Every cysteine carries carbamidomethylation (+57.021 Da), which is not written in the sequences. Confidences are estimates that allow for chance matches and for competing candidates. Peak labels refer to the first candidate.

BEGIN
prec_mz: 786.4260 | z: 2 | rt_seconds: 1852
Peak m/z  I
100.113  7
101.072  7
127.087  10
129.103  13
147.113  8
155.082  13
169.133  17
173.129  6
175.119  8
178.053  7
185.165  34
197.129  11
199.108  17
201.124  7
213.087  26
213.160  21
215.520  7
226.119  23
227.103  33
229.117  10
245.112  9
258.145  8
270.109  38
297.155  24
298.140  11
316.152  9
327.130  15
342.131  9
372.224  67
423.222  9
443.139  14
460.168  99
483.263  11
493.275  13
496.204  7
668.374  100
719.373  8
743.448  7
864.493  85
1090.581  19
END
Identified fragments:
m/z 668.374: y6+
m/z 864.493: y8+
m/z 372.224: y3+
m/z 270.109: int. GPD
m/z 185.165: a2+
m/z 227.103: int. PE
m/z 213.087: int. PD
m/z 297.155: int. PAQ
m/z 226.119: int. QP
m/z 213.160: b2+
m/z 1090.581: y10+
m/z 199.108: int. PE-CO
m/z 169.133: int. PV-CO
m/z 129.103: y1-H2O+
m/z 493.275: int. PVPAQ
m/z 155.082: int. GP
m/z 197.129: int. PV
m/z 127.087: int. GP-CO
m/z 423.222: int. PEPV
m/z 342.131: int. DPE
m/z 147.113: y1+
m/z 258.145: y2-NH3+
m/z 101.072: imm. Q
Peptide: LVGPDPEPVPAQPQK
How sure: probable
Theoretical neutral mass: 1570.8355 Da; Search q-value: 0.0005

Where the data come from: The biological source of the sample is Mus musculus. Proteins were proteolysed with trypsin. Instrument = Q Exactive HF.